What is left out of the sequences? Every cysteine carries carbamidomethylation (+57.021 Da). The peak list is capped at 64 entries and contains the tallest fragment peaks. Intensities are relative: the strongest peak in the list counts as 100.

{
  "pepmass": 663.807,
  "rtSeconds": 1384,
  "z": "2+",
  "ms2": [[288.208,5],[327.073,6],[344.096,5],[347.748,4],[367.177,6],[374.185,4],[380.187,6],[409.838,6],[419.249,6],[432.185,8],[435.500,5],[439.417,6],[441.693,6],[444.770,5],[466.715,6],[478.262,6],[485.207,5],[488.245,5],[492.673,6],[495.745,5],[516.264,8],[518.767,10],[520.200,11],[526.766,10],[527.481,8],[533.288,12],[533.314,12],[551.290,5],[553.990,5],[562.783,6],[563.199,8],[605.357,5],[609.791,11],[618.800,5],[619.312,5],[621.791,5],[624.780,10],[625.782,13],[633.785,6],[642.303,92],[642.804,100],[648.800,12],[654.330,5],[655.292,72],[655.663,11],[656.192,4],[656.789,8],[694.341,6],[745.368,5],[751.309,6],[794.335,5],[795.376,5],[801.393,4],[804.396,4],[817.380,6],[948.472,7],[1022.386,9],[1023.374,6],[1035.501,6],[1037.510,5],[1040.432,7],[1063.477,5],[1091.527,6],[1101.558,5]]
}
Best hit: [Carbamyl]-CASFRENMLR, probability 35%
Observed mass: 1325.599 Da
Peak assignments:
  288.208 y2
  419.249 y3
  533.288 y4
  526.766 y8++
  794.335 b6
  520.200 b8++
  516.264 y4-NH3
  801.393 y6-NH3
  948.472 y7-NH3
  1035.501 y8-NH3
  344.096 b3-H2O
  1022.386 b8-NH3
  655.292 p-NH3++

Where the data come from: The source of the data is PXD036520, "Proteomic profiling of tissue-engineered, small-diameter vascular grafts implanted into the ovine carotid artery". Taxonomy: Ovis aries. Protease for the digest: trypsin. Mass spectrometer: timsTOF Pro.